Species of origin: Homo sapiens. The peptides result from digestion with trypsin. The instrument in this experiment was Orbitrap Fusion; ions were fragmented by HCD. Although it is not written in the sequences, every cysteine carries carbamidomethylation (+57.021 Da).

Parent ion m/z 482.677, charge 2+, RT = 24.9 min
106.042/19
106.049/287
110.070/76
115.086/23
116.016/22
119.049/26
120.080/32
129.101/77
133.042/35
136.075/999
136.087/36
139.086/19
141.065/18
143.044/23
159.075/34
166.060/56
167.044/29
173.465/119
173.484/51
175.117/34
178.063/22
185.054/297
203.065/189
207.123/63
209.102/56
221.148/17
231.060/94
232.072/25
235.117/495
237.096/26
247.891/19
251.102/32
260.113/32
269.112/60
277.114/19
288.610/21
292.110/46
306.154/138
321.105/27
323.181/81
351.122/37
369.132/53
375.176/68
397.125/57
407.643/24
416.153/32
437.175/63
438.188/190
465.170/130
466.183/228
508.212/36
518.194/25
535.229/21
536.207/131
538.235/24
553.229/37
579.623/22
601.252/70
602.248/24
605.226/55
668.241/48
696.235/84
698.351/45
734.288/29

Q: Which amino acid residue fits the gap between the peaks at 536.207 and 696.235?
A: The residue matching the gap of 160.028 is cysteine (C) with carbamidomethylation, residue mass 160.031.

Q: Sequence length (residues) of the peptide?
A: A total of 8 residues.

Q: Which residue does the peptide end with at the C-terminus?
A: Residue: serine (S).

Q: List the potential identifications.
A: DDPHACYS - good

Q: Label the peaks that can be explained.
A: 136.075 [Imm-Y]; 235.117 [PH internal]; 106.049 [y1+]; 466.183 [PHAC internal]; 203.065 [a2+]; 306.154 [PHA internal]; 536.207 [b5+]; 465.170 [b4+]; 231.060 [b2+]; 696.235 [b6+]; 110.070 [Imm-H]; 207.123 [PH-CO internal]; 437.175 [a4+]; 269.112 [y2+]; 209.102 [HA internal]; 369.132 [HAC internal]; 668.241 [a6+]; 508.212 [a5+]; 133.042 [Imm-C(cam)]; 416.153 [y7-H2O++]; 251.102 [y2-H2O+]; 734.288 [y6+]; 232.072 [AC internal]; 518.194 [b5-H2O+]

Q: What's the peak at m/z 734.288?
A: m/z 734.288 is identified as y6+, representing the last 6 residues (PHACYS), charge 1+.

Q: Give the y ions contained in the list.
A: y1, y2 and y6.